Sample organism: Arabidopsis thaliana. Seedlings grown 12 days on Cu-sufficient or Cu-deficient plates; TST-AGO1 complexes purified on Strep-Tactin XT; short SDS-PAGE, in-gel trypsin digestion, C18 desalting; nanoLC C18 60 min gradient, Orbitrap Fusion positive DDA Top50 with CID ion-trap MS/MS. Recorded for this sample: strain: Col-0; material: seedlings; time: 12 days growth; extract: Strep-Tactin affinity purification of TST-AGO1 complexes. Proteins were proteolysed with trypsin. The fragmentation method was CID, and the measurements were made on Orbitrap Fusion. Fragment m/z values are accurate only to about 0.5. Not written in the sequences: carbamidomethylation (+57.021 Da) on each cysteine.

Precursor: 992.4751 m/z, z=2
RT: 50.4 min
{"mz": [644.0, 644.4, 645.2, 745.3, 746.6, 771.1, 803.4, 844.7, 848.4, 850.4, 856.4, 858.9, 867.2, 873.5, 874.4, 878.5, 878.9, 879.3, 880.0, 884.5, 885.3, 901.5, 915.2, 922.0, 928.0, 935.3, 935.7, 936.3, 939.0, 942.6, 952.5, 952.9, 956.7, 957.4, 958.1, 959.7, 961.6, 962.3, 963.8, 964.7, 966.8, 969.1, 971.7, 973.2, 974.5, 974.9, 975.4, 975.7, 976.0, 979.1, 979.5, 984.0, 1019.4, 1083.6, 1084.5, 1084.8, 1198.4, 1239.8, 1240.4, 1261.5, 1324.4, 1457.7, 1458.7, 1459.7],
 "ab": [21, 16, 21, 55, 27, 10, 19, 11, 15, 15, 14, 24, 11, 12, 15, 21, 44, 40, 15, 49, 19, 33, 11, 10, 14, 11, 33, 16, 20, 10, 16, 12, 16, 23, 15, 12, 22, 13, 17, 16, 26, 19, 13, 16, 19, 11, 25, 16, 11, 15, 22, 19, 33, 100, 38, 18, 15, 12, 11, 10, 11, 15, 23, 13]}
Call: NNGQITCLPLQTPCPDR
Certainty: highly likely
Other contenders: none found
Modified residues: only the fixed ones | Formula: C81H134N26O28S2 | Monoisotopic mass: 1982.9302 Da | Error: +2.7 ppm | Matched intensity: 34% | Bonds covered: 7 of 16 | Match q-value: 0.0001 | Residues the ladder does not order: G3-I5, T6-L8, P9-L10, P13-R17
Fragment annotation:
644.4 y5
745.3 y6
856.4 y7-NH3
873.5 y7
878.9 y15(2+)
884.5 b8-NH3
885.3 b8-NH3 iso1
901.5 b8
935.7 y16(2+)
1083.6 y9
1084.5 y9 iso1
1239.8 b11
1457.7 y12